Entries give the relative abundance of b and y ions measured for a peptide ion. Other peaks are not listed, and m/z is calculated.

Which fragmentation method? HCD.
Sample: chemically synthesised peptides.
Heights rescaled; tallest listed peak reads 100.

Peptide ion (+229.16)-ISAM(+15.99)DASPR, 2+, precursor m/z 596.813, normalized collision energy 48
175.119 34 y1
272.172 44 y2
343.254 41 b1
359.204 10 y3
430.241 100 y4
430.286 15 b2
501.323 27 b3
545.268 12 y5
763.386 3 b5

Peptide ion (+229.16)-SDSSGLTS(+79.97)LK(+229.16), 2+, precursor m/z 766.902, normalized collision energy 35
317.202 26 b1
376.276 89 y1
432.229 100 b2
489.360 41 y2
519.261 24 b3
606.293 21 b4
663.315 33 b5
776.399 40 b6
877.446 14 b7

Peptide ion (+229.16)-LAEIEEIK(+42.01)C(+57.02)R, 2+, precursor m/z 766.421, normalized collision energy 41
175.119 66 y1
335.150 17 y2
343.254 100 b1
414.291 39 b2
505.255 7 y3
543.334 76 b3
618.339 20 y4
656.418 26 b4
747.382 12 y5
785.461 37 b5
914.503 28 b6
989.508 9 y7
1027.587 7 b7
1189.588 6 y9

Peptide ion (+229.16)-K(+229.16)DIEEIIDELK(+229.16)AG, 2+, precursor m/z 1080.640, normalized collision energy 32
504.334 28 y3
587.428 26 b1
617.418 23 y4
673.374 5 y10++
702.455 52 b2
707.913 6 b8++
746.461 57 y5
772.435 11 b9++
815.539 8 b3
861.488 18 y6
944.582 15 b4
974.572 13 y7
1007.606 100 b11++
1043.124 44 b12++
1073.624 17 b5
1087.656 9 y8
1186.708 13 b6
1216.699 12 y9
1299.792 13 b7
1345.741 5 y10
1414.819 29 b8
1458.825 17 y11
1543.862 10 b9
1573.852 7 y12
1656.946 5 b10

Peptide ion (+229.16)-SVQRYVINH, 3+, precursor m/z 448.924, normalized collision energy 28
156.077 24 y1
270.120 3 y2
350.719 4 b4++
383.204 2 y3
416.271 3 b2
432.250 2 b5++
481.785 10 b6++
538.327 18 b7++
544.329 1 b3
595.348 100 b8++
645.336 2 y5
962.562 1 b6

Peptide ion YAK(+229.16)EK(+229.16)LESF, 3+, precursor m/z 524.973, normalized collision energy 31
166.086 52 y1
235.108 18 b2
253.118 45 y2
296.686 10 b3++
539.837 96 b5++
592.366 20 b3
596.379 58 b6++
660.900 100 b7++
669.905 40 y7++
704.416 22 b8++
705.424 30 y8++
721.408 10 b4
852.503 15 y5
981.545 11 y6

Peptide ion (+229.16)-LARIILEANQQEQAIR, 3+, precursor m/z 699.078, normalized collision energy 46
175.119 100 y1
285.700 61 b3++
288.203 14 y2
342.242 9 b4++
343.254 32 b1
359.240 20 y3
398.784 19 b5++
414.291 24 b2
455.326 20 b6++
487.299 38 y4
519.847 62 b7++
555.366 27 b8++
570.393 10 b3
612.387 42 b9++
616.341 18 y5
676.417 24 b10++
683.477 4 b4
740.446 8 b11++
744.400 13 y6
796.561 4 b5
804.967 3 b12++
872.458 9 y7
961.057 3 b15++
986.501 8 y8
1038.687 11 b7
1057.538 16 y9
1109.724 2 b8
1186.581 7 y10
1223.767 6 b9
1299.665 6 y11
1412.749 4 y12
1525.833 3 y13

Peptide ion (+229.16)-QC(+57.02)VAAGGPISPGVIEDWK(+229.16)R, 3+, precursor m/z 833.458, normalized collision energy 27
359.732 100 y3++
417.245 25 y4++
664.880 50 y9++
813.464 25 y12++
870.486 25 y14++
873.445 50 b7
941.523 25 y16++
1170.614 25 b10

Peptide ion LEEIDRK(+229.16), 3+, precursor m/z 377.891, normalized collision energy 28
243.134 5 b2
266.692 10 y2++
324.206 2 y3++
376.276 2 y1
380.748 10 y4++
445.269 78 y5++
509.790 100 y6++

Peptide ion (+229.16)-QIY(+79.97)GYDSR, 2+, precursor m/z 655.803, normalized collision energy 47
175.119 23 y1
262.151 100 y2
358.229 39 b1
377.178 2 y3
471.313 14 b2
597.263 2 y5
714.343 4 b3
771.364 4 b4

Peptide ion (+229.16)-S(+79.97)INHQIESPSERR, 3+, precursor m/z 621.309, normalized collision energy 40
166.114 22 y2++
175.119 100 y1
230.635 2 y3++
322.677 15 y5++
331.220 18 y2
366.193 43 y6++
381.181 38 b4++
397.169 10 b1
430.715 4 y7++
445.210 39 b5++
487.257 8 y8++
501.752 3 b6++
547.295 4 y4
551.286 11 y9++
619.815 8 y10++
624.296 23 b3
644.347 16 y5
676.837 6 y11++
731.379 18 y6
733.379 9 y12++
761.354 12 b4
860.422 14 y7
973.506 9 y8
1101.565 3 y9

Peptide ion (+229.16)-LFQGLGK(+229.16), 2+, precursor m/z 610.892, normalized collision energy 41
343.254 100 b1
376.276 24 y1
433.297 65 y2
490.323 54 b2
546.381 22 y3
603.403 74 y4
618.381 39 b3
675.403 38 b4
731.461 28 y5
788.487 21 b5
845.508 10 b6
878.530 65 y6

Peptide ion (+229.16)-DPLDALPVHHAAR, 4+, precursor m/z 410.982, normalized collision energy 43
175.119 21 y1
227.630 15 y4++
246.156 5 y2
296.159 36 y5++
317.193 23 y3
345.197 100 b1
345.693 5 y6++
394.220 12 y7++
442.250 58 b2
454.252 45 y4
555.334 7 b3
591.311 21 y5
670.361 26 b4
690.379 6 y6
741.398 4 b5
787.432 11 y7

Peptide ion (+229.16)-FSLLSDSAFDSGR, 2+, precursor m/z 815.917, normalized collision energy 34
175.119 16 y1
232.140 4 y2
319.172 100 y3
377.239 19 b1
434.199 4 y4
464.271 25 b2
577.355 26 b3
581.268 4 y5
652.305 5 y6
690.439 24 b4
739.337 59 y7
777.471 9 b5
854.364 4 y8
892.498 48 b6
941.396 21 y9
979.530 6 b7
1050.567 11 b8
1054.480 13 y10
1167.564 8 y11
1197.635 6 b9
1254.596 24 y12
1312.662 34 b10